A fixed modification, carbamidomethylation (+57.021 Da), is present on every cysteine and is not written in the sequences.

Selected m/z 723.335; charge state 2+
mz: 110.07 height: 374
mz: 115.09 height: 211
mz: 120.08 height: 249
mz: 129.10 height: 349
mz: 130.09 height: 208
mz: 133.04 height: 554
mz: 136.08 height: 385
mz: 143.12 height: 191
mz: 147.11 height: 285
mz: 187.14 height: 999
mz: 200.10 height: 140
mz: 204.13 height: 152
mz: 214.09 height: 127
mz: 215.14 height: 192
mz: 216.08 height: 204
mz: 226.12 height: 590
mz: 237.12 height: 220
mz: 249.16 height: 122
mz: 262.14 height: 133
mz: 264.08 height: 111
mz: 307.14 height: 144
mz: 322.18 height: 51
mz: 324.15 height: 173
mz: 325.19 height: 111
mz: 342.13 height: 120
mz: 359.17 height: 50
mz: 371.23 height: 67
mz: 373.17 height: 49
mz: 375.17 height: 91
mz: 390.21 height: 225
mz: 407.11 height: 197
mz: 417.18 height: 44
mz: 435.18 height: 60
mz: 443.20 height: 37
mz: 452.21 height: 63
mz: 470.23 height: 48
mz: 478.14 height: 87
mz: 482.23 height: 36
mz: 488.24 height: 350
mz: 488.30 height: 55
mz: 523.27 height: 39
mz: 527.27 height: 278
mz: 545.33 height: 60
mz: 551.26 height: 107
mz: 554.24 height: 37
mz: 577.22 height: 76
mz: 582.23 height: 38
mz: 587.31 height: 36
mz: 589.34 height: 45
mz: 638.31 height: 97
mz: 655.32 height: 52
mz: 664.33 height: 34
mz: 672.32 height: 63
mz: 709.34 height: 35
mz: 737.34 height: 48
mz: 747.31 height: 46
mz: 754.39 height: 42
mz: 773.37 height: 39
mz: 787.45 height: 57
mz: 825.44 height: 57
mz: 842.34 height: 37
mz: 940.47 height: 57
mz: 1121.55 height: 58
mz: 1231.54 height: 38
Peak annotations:
110.07 imm. H
129.10 y1-H2O
130.09 y1-NH3
133.04 imm. C(cam)
147.11 y1
187.14 a2
204.13 y2
215.14 b2
375.17 b3
390.21 y3
407.11 internal CMD
417.18 internal MDAV
452.21 internal QHW
478.14 internal CMDA
527.27 y4
638.31 y5-NH3
655.32 y5
754.39 y6
825.44 y7
940.47 y8
1231.54 y10
Ranking:
  TLCMDAVQHWGK 99%
PTMs: only the fixed ones | Elemental formula: C62H96N18O18S2 | Theoretical neutral mass: 1444.6591 Da | Matched intensity: 48% | Bond coverage: 10 of 11 | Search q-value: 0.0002 | Protein's organism: Mus musculus | Neutral mass: 1444.655 Da

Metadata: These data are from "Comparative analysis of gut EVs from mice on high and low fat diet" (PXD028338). Derived from Mus musculus. The study asks whether the gut senses metabolic changes and passes them to other tissues through extracellular vesicles. Small intestine-derived extracellular vesicles from mice fed a low-fat diet (healthy) or a high-fat diet (diet-induced prediabetes) were compared by label-free proteomics, with three mice per diet. Sample conditions: material: small intestine-derived extracellular vesicles; treatment: high-fat diet; extract: ultracentrifugation and sucrose cushion EV pellet. enzyme=trypsin. Instrument: Q Exactive HF.